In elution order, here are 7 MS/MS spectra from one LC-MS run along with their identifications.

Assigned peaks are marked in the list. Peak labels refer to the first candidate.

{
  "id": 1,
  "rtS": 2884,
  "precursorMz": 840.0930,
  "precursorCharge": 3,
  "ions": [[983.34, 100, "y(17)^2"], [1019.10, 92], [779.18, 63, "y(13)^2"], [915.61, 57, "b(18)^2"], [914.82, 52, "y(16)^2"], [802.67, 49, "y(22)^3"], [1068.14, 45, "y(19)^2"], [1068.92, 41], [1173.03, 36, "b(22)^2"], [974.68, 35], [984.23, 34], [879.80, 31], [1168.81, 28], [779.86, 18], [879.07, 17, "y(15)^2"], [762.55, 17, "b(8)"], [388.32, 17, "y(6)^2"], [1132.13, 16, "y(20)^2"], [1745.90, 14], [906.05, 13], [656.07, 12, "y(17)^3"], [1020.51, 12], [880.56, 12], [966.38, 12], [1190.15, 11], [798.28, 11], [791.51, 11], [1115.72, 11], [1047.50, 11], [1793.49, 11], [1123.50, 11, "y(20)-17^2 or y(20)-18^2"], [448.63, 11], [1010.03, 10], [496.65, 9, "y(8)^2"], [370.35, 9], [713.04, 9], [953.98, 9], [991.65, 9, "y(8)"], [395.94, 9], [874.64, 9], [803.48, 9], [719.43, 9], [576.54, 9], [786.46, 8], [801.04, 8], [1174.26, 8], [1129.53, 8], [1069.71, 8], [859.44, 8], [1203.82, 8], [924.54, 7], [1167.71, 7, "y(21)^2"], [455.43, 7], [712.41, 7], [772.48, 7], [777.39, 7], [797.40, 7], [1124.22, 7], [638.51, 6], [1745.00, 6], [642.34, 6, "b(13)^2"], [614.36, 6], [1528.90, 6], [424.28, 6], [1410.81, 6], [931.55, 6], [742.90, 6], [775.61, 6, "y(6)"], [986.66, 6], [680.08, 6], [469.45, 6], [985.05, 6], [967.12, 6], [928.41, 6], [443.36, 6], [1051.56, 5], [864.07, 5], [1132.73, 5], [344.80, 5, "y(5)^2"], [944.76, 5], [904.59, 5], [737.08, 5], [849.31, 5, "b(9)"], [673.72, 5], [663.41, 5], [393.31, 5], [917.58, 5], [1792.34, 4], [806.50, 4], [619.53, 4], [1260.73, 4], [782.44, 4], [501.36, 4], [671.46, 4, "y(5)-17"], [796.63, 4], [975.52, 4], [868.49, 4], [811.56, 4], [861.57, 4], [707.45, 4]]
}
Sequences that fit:
  LAAQVAHASLSAYEDTDSQTRKR | very high, 99%
Mods: none
Backbone bonds with an ion: 14 of 22
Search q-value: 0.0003
Source protein: Peptidyl-tRNA hydrolase (pth, A0A8T5CFV9)
Protein positions: 18-40
Order not shown by the fragments: V5-A6, S11-Y13, E14-D15, T16-D17, Q19-K22

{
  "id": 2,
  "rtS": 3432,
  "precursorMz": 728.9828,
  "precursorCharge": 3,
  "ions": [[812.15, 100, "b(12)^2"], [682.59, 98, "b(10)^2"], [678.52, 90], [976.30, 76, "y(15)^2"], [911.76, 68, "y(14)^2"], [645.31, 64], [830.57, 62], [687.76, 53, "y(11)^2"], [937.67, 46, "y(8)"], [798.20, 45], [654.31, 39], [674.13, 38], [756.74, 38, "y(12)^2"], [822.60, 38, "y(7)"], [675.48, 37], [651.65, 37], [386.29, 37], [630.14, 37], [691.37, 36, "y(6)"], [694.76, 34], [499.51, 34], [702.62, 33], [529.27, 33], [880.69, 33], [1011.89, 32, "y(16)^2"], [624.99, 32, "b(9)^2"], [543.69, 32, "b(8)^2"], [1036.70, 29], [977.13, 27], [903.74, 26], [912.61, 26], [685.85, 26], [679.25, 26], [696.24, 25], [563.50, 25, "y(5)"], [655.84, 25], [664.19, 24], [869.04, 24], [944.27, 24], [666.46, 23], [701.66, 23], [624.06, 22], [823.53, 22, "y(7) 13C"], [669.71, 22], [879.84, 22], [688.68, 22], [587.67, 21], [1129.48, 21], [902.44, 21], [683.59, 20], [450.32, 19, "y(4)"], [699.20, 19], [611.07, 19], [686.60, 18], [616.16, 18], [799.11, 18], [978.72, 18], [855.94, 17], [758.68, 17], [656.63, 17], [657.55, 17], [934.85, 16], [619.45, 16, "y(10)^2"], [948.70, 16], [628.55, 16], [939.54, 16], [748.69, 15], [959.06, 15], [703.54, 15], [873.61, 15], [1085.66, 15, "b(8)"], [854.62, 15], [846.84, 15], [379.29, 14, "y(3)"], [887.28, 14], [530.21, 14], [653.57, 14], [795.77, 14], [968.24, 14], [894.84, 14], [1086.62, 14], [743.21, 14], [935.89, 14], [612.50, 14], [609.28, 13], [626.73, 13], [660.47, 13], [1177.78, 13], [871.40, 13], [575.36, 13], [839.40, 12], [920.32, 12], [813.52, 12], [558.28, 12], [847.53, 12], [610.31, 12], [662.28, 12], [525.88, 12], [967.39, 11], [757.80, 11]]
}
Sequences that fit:
  YAEYFHHHYDMQLAGM(+15.99)R | very high, 99%
Mods: oxidation on M16
Backbone bonds with an ion: 13 of 16
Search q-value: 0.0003
Order not shown by the fragments: Y4-F5, G15-R17

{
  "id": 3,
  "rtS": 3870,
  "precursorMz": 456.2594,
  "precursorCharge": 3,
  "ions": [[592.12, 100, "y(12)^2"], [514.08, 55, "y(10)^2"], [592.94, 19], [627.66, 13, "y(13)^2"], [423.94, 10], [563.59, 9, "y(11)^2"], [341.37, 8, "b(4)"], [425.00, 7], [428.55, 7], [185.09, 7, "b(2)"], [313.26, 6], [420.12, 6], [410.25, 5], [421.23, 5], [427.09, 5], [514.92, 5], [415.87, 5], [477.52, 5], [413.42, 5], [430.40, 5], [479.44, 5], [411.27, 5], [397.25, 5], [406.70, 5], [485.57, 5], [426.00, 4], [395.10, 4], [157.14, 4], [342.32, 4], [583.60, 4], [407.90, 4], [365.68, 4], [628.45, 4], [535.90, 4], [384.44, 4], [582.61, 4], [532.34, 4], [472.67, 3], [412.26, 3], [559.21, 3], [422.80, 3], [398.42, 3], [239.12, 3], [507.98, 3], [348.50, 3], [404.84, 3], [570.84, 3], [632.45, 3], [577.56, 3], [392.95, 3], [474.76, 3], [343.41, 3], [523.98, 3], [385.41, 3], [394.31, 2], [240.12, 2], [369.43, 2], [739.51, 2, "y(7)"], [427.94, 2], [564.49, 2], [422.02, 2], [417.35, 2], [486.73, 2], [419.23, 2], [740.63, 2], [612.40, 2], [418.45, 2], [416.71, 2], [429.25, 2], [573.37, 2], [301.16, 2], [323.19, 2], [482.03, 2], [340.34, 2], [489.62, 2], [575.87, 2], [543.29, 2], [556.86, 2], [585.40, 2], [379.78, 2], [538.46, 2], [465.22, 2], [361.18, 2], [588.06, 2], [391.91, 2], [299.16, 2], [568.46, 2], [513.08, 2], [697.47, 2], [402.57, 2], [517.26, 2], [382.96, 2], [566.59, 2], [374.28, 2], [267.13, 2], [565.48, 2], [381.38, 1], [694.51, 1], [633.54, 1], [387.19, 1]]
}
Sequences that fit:
  LAGVGMVGVVHATR | very high, 99%
Mods: none
Backbone bonds with an ion: 5 of 13
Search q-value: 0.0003
Source protein: ATPase (cpaF, A0A6C0UNM1)
Protein positions: 350-363
Order not shown by the fragments: G5-V7, G8-R14

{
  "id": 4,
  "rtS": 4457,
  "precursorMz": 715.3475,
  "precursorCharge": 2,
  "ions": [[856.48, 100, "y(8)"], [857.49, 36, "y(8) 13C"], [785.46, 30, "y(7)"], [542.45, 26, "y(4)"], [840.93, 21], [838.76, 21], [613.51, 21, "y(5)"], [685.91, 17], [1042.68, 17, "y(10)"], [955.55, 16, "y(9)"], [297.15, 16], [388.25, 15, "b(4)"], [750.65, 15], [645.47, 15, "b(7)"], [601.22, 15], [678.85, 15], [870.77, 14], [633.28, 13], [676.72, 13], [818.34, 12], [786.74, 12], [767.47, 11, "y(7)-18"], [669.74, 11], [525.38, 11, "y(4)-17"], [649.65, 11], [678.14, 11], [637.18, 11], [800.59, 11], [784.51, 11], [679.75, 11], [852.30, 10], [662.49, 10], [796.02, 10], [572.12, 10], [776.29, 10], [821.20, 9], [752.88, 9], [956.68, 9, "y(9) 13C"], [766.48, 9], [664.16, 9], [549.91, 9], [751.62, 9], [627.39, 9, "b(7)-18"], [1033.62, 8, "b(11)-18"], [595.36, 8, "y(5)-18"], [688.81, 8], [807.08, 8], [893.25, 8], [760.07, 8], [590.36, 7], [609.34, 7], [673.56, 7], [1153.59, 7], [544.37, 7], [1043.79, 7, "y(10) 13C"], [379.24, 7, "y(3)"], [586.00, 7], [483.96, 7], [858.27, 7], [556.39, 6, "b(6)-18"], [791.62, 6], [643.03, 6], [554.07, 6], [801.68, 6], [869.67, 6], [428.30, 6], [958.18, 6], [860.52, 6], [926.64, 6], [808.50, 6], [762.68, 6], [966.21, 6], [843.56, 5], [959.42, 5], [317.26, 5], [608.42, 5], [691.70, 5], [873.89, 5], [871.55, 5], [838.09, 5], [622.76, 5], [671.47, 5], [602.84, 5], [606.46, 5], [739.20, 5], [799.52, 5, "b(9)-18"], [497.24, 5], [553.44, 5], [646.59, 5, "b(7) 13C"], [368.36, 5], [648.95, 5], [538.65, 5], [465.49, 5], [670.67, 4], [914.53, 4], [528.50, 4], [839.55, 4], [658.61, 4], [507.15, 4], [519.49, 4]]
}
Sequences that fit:
  AGMQSVAATAYGFR | very high, 99%
Mods: none
Backbone bonds with an ion: 7 of 13
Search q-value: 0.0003
Source protein: Cobyrinate a,c-diamide synthase (cbiA, A0A558GBF0)
Protein positions: 115-128
Order not shown by the fragments: A1-Q4, A8-T9, G12-R14

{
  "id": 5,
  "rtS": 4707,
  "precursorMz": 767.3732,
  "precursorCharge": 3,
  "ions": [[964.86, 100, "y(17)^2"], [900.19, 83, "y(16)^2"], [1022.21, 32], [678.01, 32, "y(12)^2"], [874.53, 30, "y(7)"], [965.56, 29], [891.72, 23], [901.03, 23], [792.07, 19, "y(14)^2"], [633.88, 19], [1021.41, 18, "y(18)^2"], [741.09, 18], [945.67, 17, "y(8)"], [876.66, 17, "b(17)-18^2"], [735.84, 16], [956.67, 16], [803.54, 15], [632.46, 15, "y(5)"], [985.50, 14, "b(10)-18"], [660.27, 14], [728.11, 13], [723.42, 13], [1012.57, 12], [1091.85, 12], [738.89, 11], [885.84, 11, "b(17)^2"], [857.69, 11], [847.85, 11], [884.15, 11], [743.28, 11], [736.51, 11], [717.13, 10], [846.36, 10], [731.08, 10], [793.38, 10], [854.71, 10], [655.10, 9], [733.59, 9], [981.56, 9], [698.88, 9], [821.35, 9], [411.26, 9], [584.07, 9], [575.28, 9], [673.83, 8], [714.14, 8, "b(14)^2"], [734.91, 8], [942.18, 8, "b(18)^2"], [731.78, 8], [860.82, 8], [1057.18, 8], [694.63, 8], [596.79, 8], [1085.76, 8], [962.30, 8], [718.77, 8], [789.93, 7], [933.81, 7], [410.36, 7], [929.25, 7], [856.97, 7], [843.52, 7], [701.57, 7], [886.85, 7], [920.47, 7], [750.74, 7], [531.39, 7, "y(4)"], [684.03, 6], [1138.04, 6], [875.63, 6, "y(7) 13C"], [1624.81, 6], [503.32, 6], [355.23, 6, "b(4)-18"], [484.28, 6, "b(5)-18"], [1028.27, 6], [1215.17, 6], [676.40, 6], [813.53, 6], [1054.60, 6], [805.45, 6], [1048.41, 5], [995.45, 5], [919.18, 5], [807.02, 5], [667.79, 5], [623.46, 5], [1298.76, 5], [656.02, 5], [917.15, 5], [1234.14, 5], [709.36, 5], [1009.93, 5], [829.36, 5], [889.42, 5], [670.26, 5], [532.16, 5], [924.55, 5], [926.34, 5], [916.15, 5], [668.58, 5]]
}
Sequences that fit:
  TSALESEVEGHSQALETLNER | high, 90%
Mods: none
Backbone bonds with an ion: 10 of 20
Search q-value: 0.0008
Source protein: Chromosome segregation protein (JK351_18910, A0A8T5CUP5)
Protein positions: 86-106
Order not shown by the fragments: T1-A3, S6-E7, V8-E9, G10-Q13, L15-E16, N19-R21

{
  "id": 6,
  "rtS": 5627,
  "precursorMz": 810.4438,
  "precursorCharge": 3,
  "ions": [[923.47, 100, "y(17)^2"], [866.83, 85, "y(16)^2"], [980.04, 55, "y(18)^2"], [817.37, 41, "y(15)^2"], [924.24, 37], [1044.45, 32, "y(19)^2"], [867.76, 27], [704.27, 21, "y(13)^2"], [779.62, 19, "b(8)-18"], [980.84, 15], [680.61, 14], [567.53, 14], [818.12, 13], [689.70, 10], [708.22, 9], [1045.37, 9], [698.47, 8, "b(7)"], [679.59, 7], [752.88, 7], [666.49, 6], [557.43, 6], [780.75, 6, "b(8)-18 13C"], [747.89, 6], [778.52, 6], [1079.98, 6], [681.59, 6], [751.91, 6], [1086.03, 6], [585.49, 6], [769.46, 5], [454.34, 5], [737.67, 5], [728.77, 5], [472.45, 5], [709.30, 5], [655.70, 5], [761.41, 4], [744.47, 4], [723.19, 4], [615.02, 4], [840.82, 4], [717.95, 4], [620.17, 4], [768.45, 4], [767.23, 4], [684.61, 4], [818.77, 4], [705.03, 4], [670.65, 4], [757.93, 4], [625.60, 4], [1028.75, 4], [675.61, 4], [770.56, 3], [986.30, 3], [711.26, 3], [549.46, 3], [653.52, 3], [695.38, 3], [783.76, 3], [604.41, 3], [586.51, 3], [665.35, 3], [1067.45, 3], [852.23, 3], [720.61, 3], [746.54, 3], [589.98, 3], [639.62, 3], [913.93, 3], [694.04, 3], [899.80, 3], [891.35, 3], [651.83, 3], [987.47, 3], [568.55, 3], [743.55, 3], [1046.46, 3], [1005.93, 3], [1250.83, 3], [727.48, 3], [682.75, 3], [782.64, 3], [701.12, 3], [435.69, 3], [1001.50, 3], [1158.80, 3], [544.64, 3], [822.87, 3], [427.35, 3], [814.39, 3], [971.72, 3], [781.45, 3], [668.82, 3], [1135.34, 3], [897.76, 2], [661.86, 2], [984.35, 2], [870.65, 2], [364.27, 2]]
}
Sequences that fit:
  LGTAEIIVPEAPHLTGLARRDAE | very high, 99%
Mods: none
Backbone bonds with an ion: 6 of 22
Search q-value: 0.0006
Order not shown by the fragments: L1-A4, P9-E10, A11-E23

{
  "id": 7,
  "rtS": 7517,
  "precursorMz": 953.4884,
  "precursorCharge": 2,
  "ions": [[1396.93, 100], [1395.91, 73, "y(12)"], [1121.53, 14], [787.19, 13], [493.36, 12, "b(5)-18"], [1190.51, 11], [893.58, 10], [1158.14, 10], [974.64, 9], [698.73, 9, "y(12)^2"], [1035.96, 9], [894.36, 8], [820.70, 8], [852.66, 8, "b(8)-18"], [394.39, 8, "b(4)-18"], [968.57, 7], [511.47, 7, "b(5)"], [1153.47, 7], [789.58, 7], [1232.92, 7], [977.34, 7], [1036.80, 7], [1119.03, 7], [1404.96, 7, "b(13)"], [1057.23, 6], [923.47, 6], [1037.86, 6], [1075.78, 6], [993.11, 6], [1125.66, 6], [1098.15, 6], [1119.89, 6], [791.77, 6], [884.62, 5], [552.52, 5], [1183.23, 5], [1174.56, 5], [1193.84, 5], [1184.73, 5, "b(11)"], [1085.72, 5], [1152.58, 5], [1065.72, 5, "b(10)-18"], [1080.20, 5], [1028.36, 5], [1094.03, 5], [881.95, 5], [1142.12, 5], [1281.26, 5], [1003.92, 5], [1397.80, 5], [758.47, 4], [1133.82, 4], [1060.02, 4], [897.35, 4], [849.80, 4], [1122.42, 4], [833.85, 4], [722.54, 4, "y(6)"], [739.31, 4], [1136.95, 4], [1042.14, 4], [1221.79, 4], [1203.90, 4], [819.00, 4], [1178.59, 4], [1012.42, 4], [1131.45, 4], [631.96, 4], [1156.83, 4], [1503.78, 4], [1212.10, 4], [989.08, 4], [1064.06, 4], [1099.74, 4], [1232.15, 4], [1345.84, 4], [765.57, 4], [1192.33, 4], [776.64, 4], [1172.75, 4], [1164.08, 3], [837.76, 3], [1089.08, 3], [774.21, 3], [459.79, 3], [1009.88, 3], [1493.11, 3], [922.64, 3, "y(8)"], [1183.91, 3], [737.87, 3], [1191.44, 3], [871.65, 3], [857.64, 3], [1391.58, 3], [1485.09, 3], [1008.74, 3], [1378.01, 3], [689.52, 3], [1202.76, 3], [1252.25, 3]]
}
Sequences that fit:
  (-17.03)-QNVSVPYVNVTGYVDLR | high, 90%
Mods: cyclisation to pyroglutamate on the N-terminus
Backbone bonds with an ion: 4 of 16
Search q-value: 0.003
Source protein: Translation initiation factor 2 subunit alpha (eif2a, A0A558G7Y3)
Protein positions: 166-182
Order not shown by the fragments: Q1-V5, P6-N9, V10-T11, G12-Y13, V14-R17

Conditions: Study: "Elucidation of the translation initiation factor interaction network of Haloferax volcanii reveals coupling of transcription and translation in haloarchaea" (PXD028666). Species sampled: Haloferax volcanii. Experimental condition: material: cytoplasmic extract, nickel affinity eluate; extract: His6-tag co-affinity isolation, tryptic digest. For digestion, trypsin was used. Precursors were fragmented using CID; instrument: LTQ Orbitrap Velos. MS2 resolution: low (0.5 m/z tolerance).